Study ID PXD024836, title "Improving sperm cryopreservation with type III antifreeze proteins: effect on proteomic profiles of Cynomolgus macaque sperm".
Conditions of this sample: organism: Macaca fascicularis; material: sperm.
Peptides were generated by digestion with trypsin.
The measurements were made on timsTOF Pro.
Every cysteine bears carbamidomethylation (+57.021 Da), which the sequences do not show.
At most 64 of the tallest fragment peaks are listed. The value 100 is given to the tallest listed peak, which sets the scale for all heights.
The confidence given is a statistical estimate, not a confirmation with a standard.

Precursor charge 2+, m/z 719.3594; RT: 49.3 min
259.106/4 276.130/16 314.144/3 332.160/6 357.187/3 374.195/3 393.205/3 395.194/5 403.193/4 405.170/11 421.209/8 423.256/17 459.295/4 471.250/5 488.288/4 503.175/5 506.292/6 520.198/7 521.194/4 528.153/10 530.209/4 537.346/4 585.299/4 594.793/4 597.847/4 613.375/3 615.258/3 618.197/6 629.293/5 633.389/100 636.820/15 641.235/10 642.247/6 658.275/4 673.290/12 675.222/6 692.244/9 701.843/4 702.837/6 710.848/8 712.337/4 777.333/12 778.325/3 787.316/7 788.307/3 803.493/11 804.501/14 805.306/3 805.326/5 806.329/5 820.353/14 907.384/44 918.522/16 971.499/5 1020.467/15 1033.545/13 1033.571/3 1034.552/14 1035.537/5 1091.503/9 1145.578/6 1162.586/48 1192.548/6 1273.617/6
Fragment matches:
m/z 423.256: y3 +YLK
m/z 633.389: y5 +PL
m/z 803.493: y7 +GI
m/z 918.522: y8 +D
m/z 1033.545: y9 +D
m/z 1162.586: y10 +E
m/z 276.130: b2 +FQ
m/z 405.170: b3 +E
m/z 520.198: b4 +D
m/z 692.244: b6 +DG
m/z 805.326: b7 +I
m/z 636.820: y11-H2O++
m/z 259.106: b2-NH3
m/z 503.175: b4-NH3
m/z 618.197: b5-NH3
m/z 675.222: b6-NH3
m/z 787.316: b7-H2O
m/z 788.307: b7-NH3
m/z 777.333: a7
m/z 710.848: parent-NH3++
m/z 1034.552: y9 iso1
Shortlist:
- FQEDDGIPLYLK (confidence 99%)
Modified residues: none | Formula: C67H100N14O21 | Share of listed intensity explained: 54% | Backbone bonds with an ion: 7 of 11 | Cleavage: one end was not made by the enzyme | Order not fixed by the main ion series: F1-Q2, P8-L9, Y10-K12